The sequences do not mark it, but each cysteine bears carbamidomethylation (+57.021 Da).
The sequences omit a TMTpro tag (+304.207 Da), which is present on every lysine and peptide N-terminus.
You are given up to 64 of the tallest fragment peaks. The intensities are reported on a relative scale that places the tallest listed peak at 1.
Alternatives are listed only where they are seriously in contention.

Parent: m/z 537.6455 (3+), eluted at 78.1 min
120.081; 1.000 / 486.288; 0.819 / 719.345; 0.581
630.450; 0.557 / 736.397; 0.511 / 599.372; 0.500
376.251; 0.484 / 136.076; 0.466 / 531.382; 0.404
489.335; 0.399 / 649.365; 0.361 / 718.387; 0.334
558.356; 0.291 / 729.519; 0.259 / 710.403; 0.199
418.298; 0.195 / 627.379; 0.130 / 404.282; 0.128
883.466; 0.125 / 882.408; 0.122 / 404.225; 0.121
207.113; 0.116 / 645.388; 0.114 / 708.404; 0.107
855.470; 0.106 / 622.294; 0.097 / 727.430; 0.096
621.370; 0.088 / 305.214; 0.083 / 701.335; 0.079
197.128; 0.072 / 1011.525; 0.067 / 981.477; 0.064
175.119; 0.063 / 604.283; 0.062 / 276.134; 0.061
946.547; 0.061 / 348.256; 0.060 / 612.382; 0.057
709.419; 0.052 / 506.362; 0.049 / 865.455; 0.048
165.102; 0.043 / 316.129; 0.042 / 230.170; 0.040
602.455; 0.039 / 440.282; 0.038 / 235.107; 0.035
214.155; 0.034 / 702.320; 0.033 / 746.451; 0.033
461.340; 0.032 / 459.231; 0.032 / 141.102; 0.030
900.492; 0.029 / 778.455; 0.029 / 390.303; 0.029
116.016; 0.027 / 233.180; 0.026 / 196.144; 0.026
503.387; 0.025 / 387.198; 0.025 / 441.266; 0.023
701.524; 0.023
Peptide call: LLVVYPW[Dioxidation]TQR (confidence 90%)
Modified residues: dioxidation on W7 | Calculated mass: 1609.9153 Da | Precursor mass error: -0.4 ppm | Cleavages seen: 8 of 9 | Stretches of unproven order: T8-Q9
Fragment ions:
y(5)	719.345
b(3)	630.450
Y immonium	136.076
b(2)	531.382
b(4)	729.519
b(1)	418.298
y(6)	882.408
y(3)	404.225
y(4)	622.294
tag ion	305.214
y(5)-H2O	701.335
y(7)	981.477
y(1)	175.119
y(4)-H2O	604.283
a(3)	602.455
y(5)-NH3	702.320
a(1)	390.303
a(2)	503.387
y(3)-NH3	387.198
a(4)	701.524

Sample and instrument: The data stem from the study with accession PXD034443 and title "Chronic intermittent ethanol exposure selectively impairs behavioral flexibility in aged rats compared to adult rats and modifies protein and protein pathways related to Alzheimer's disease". Species: Rattus norvegicus. Enzyme used for proteolysis: trypsin. Spectrometer: Q Exactive HF.